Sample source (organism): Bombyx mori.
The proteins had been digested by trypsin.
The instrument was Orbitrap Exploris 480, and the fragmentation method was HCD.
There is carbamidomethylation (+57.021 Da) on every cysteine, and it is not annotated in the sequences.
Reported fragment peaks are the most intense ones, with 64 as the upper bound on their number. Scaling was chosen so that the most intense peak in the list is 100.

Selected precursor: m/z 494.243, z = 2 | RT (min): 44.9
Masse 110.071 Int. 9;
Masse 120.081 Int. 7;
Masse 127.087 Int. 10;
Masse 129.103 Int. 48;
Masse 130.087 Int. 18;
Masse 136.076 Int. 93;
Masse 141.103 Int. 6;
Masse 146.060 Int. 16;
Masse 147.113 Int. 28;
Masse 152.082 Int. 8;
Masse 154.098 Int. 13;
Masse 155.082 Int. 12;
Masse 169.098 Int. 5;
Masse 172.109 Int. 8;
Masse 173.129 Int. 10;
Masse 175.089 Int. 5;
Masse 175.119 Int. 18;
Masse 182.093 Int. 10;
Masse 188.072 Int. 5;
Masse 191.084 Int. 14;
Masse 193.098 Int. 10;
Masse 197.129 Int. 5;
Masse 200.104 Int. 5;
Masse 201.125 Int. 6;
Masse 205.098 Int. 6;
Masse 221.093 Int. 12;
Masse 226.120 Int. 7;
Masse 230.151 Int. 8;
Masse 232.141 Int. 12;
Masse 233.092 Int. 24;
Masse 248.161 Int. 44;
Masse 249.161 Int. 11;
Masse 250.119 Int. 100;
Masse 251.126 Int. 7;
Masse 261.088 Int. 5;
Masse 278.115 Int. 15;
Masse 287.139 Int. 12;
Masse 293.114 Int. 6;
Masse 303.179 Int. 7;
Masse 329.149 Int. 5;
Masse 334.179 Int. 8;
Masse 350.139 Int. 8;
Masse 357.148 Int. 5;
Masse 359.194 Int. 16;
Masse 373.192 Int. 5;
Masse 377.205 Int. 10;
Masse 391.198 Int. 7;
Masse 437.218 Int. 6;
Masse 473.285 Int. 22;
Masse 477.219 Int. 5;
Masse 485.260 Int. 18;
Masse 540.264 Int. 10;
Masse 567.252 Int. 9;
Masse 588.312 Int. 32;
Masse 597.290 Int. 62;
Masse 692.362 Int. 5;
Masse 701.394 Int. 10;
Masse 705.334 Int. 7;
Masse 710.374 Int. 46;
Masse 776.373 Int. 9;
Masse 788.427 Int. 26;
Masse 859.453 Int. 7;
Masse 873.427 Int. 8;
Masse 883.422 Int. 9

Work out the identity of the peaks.
ion	m/z
y(1)-H2O	129.10
y(1)-NH3	130.09
imm(Y)	136.08
y(1)	147.11
int(GY-CO)	193.10
int(GY)	221.09
y(2)-H2O	230.15
y(2)	248.16
a(2)	250.12
b(2)-NH3	261.09
b(2)	278.12
int(YE)	293.11
int(YLG)	334.18
y(3)-H2O	359.19
b(3)-H2O	373.19
y(3)	377.21
b(3)	391.20
y(7)²⁺	437.22
y(4)	540.26
y(5)	597.29
y(6)-H2O	692.36
y(6)	710.37
y(7)	873.43

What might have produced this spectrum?
NYLGYETK, 99%

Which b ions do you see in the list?
b2 and b3.

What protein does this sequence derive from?
Nidogen (100286769, A0A8R2G7Q2), residues 504 to 511.

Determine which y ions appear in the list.
y1, y2, y3, y4, y5, y6 and y7.